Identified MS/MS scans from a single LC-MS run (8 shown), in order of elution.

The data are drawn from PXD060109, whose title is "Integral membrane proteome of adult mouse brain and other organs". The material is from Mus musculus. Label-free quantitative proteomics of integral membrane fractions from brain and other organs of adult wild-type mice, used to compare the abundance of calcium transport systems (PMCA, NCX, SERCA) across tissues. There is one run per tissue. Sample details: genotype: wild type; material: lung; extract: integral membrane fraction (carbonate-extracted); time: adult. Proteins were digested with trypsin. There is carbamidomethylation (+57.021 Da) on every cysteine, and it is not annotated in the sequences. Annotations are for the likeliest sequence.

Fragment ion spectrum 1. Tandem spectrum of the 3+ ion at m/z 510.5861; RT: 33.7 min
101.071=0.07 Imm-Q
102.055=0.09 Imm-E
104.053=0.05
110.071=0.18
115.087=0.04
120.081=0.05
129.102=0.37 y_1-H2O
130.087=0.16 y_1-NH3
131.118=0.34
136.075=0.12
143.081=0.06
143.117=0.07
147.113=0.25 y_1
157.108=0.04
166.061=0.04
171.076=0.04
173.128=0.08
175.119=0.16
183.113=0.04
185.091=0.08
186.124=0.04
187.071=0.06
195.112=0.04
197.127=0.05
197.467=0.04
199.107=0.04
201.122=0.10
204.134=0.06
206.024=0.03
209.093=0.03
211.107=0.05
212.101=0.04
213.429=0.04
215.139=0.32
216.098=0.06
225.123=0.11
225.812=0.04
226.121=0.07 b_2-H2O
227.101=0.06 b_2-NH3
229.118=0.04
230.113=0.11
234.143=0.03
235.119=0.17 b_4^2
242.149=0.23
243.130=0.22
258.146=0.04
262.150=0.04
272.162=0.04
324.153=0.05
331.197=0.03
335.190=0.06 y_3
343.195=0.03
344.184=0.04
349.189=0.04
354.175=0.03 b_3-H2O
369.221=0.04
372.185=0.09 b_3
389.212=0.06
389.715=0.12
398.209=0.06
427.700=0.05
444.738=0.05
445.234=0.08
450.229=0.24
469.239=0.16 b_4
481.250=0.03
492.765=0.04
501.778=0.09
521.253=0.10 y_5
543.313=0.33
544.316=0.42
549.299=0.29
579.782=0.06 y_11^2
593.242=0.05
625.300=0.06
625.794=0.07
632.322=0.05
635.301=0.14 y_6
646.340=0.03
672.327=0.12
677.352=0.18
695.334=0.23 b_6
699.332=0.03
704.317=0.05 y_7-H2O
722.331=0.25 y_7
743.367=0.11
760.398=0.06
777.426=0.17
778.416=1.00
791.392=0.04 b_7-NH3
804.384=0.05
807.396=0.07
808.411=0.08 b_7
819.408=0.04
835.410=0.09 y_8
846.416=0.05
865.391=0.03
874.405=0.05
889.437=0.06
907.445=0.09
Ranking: {"KDQPPELSNGESTK": "99%"}
Precursor mass error: -0.3 ppm
Bonds covered: 8 of 13
Protein match: Myocardial zonula adherens protein (Myzap, Q3UIJ9)
Species: Mus musculus
Neutral mass: 1528.736 Da

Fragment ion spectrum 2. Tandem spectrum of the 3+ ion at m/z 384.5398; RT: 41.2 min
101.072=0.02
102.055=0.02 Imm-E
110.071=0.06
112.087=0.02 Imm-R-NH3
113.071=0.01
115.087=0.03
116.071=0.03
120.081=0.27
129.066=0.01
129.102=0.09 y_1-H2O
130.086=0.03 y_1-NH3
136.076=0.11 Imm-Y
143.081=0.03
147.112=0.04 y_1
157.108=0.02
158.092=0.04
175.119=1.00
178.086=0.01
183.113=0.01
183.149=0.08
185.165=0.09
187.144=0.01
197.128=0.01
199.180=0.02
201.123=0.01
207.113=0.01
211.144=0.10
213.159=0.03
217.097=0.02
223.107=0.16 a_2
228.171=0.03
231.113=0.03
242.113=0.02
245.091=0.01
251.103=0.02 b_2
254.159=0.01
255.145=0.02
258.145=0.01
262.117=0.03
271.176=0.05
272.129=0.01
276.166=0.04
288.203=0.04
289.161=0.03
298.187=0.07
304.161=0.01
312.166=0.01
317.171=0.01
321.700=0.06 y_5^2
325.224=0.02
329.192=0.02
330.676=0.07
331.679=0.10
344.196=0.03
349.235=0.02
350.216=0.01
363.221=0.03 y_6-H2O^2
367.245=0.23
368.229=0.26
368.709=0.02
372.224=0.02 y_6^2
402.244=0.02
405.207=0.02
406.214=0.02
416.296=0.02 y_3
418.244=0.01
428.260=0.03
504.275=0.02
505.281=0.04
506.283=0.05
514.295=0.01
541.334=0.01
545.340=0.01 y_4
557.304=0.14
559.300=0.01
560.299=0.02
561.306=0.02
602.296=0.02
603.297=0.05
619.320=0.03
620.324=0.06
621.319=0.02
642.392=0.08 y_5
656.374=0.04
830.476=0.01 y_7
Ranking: {"SYASTPELRK": "90%"}
Precursor mass error: -0.6 ppm
Bonds covered: 7 of 9
Neutral mass: 1150.598 Da

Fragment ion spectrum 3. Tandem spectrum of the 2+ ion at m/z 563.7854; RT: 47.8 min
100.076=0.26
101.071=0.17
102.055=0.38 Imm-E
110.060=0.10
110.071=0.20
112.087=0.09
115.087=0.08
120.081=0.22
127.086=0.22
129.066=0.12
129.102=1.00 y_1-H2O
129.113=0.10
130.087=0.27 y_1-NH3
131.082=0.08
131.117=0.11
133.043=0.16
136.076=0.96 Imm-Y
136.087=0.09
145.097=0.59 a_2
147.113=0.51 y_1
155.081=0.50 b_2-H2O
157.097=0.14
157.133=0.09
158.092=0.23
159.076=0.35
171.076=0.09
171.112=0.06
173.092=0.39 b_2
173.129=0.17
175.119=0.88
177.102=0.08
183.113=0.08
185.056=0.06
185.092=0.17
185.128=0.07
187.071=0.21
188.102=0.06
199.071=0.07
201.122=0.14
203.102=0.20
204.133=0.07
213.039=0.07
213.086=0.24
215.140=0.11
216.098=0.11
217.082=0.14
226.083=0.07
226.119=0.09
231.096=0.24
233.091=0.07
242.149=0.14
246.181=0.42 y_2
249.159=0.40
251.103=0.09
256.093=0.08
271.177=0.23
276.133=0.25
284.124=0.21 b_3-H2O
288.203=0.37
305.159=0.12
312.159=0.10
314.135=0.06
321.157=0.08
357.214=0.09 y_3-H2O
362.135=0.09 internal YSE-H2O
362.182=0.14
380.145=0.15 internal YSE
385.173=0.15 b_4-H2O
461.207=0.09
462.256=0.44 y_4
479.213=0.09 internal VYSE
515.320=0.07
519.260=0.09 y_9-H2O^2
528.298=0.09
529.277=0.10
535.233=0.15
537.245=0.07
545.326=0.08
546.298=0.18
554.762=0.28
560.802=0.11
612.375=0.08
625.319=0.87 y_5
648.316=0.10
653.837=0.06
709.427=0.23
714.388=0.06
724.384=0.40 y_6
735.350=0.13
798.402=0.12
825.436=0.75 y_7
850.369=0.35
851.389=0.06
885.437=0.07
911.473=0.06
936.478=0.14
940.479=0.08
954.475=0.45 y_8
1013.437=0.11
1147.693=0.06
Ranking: {"ATETVYSEVK": "99%"}
Precursor mass error: +0.8 ppm
Bonds covered: 7 of 9
Neutral mass: 1125.556 Da

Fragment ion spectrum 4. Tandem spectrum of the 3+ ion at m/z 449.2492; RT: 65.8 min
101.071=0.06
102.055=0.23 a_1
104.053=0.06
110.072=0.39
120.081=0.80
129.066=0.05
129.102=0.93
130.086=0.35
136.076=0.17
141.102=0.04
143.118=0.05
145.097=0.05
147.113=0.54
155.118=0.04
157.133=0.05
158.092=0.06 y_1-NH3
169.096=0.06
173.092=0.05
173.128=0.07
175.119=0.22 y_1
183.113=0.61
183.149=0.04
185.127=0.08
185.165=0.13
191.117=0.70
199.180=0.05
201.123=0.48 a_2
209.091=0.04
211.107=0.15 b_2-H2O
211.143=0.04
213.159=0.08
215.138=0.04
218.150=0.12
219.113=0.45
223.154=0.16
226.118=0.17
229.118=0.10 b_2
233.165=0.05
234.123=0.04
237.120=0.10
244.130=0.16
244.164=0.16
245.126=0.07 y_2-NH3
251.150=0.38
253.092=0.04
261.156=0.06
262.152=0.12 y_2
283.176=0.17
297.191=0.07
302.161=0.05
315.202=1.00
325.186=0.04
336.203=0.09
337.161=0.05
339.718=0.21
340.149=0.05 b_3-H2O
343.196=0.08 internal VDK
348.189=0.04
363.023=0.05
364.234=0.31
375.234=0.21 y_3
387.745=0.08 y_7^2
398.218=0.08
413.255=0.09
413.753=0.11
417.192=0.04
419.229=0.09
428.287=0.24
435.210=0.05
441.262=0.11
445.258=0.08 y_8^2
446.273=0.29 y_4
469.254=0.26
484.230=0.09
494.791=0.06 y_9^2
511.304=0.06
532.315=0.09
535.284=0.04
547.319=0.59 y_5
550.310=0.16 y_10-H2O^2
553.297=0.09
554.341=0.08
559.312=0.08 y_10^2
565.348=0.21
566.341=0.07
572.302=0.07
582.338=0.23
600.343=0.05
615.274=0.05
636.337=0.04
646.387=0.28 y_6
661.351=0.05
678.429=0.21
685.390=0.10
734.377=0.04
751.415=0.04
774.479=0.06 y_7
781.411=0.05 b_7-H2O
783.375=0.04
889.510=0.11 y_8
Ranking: {"EVEVDKVTALSR": "99%"}
Precursor mass error: +0.7 ppm
Bonds covered: 10 of 11
Protein match: Guanine nucleotide-binding protein subunit alpha-14 (Gna14, P30677)
Species: Mus musculus
Neutral mass: 1344.726 Da
Probable co-eluting peptide: AFLHIPAK, charge 2, m/z 448.77; its peaks: y_1 147.113, y_2 218.150, b_2 219.113, y_3 315.202, y_4 428.287, b_4 469.254, y_5 565.348, b_5 582.338, y_6 678.429

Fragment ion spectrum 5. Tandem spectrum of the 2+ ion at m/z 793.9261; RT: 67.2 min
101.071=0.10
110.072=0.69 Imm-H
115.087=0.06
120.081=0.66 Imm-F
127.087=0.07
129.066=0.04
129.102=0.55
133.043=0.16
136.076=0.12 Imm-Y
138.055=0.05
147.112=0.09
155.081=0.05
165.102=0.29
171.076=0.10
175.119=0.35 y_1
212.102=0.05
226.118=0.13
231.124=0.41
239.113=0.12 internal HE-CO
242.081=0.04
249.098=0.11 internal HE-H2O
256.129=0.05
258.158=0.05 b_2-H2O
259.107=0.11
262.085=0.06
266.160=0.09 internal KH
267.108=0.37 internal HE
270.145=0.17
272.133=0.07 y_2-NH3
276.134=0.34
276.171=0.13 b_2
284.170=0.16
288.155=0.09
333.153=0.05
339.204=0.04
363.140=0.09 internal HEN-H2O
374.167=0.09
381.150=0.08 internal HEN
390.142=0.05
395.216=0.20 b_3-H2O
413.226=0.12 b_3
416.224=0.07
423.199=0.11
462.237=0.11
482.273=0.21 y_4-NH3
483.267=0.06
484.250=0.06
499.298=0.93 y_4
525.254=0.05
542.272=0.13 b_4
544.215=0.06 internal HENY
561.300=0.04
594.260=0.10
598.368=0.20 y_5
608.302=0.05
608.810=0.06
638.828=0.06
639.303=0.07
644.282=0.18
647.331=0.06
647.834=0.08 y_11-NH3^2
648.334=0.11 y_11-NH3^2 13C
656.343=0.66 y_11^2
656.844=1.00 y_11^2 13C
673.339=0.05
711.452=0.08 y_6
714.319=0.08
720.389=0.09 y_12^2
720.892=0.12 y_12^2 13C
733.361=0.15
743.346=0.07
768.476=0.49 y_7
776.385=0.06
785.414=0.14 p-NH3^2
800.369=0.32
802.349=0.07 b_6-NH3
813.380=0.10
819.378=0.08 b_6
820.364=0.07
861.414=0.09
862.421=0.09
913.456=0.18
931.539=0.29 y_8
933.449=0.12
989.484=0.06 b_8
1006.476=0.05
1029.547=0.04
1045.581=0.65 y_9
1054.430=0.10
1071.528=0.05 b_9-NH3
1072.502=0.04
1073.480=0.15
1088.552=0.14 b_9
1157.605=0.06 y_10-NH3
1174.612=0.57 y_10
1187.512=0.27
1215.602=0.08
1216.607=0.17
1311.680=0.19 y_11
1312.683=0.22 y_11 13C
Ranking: {"FKHENYGLVPLNR": "99%"}
Precursor mass error: +0.7 ppm
Bonds covered: 10 of 12
Protein match: Flavin-containing monooxygenase 3 (Fmo3, P97501)
Species: Mus musculus
Neutral mass: 1585.838 Da

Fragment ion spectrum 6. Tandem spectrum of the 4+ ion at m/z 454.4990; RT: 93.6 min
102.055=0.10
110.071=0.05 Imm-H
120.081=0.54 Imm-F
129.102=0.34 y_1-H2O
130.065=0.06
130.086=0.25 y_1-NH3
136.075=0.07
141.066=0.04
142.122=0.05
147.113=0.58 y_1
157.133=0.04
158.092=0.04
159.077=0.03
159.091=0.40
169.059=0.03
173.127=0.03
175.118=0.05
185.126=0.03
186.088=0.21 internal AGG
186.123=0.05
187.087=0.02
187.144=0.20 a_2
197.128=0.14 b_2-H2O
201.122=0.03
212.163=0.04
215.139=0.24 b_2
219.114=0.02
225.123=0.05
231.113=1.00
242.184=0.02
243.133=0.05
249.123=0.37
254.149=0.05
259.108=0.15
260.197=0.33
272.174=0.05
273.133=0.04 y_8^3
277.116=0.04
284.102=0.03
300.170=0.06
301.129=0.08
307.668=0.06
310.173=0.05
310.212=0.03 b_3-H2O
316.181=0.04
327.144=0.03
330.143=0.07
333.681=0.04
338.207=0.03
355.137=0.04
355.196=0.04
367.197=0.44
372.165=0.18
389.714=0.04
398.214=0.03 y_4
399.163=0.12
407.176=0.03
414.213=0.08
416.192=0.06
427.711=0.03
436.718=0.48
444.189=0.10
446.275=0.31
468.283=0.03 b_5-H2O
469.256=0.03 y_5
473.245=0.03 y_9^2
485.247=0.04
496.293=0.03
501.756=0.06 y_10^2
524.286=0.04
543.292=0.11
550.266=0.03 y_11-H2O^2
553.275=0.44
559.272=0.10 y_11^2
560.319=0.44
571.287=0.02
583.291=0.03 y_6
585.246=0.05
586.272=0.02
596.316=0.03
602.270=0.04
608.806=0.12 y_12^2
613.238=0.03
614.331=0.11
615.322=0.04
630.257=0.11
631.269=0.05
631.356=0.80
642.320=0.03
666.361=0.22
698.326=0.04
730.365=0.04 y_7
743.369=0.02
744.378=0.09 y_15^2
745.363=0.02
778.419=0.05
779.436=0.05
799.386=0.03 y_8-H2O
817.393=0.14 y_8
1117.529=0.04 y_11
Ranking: {"LTLSALVDGKSFNAGGHK": "99%"}
Precursor mass error: -1.0 ppm
Bonds covered: 12 of 17
Protein match: Non-selective voltage-gated ion channel VDAC2 (Vdac2, Q60930)
Species: Mus musculus
Neutral mass: 1813.967 Da
Probable co-eluting peptide: EFANWLK, charge 2, m/z 454.24; its peaks: y_2 260.197, b_2 277.116, y_3 446.275, y_4 560.319, y_5 631.356, y_6 778.419

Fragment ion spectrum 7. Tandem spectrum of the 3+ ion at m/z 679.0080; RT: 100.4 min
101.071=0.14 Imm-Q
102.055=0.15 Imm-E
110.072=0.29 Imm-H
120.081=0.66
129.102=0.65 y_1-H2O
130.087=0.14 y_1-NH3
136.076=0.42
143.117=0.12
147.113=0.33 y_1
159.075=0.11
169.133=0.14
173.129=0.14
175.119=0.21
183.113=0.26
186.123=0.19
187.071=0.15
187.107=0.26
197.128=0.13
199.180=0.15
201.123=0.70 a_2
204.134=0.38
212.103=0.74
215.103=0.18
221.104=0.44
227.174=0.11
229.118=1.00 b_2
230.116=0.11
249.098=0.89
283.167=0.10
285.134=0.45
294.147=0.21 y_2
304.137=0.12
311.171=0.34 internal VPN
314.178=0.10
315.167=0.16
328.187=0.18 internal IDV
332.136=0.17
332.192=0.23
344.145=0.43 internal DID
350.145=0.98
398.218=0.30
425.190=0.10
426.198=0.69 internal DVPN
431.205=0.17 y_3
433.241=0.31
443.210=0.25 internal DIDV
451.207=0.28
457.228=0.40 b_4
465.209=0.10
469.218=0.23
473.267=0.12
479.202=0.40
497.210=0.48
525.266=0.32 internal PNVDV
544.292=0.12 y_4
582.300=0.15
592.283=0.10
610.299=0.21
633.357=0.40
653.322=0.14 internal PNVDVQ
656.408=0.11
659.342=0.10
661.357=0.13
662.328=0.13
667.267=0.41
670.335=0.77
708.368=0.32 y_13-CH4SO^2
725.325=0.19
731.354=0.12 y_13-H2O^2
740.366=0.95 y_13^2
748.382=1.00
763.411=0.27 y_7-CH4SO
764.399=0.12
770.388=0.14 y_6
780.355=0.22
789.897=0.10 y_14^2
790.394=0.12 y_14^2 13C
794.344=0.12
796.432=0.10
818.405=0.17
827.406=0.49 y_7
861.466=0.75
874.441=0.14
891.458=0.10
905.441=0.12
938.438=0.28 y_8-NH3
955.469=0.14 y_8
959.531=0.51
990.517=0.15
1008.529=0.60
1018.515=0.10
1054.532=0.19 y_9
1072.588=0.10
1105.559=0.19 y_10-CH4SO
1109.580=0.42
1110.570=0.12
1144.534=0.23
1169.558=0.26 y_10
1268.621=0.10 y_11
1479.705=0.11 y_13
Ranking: {"LDIDVPNVDVQGPELHM[+15.9949]K": "99%"}
Precursor mass error: -3.4 ppm
Bonds covered: 13 of 17
Protein match: AHNAK nucleoprotein (Ahnak, E9Q616)
Species: Mus musculus
Neutral mass: 2034.002 Da
Probable co-eluting peptide: GEEITKEEIDILSDACSK, charge 3, m/z 679.66; its peaks: b_2 187.071, y_4 465.209, y_6 667.267, y_7 780.355, b_10 1144.534

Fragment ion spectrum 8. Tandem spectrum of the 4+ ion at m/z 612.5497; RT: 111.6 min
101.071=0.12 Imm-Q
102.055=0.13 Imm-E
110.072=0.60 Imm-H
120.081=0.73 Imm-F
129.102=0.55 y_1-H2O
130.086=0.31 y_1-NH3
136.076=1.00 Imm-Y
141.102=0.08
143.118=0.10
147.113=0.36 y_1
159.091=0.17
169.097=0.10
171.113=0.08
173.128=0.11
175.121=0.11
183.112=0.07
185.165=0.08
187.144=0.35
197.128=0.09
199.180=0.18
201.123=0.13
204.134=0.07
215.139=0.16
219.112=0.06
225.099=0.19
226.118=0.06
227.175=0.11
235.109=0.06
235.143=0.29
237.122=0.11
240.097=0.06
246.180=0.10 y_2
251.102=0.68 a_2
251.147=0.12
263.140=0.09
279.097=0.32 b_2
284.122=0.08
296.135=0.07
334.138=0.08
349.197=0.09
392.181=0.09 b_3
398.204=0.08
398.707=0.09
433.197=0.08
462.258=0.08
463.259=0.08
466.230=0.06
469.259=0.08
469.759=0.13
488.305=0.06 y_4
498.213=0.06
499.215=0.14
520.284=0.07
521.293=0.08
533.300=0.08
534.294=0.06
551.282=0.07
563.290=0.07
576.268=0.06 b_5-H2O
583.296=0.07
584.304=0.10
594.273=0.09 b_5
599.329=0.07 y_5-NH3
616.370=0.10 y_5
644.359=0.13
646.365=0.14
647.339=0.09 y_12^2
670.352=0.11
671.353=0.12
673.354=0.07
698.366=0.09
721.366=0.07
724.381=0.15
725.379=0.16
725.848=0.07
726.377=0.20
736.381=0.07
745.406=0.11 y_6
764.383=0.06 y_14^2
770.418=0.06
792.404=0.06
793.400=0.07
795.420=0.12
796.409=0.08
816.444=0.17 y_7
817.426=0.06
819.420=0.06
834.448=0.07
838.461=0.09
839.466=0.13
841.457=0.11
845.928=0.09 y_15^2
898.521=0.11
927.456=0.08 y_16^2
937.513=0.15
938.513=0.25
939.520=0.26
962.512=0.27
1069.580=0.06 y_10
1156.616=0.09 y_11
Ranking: {"DYLTTYYSFHSGPVAEQEIVK": "99%"}
Precursor mass error: +0.2 ppm
Bonds covered: 14 of 20
Protein match: Indolethylamine N-methyltransferase (Inmt, P40936)
Species: Mus musculus
Neutral mass: 2446.170 Da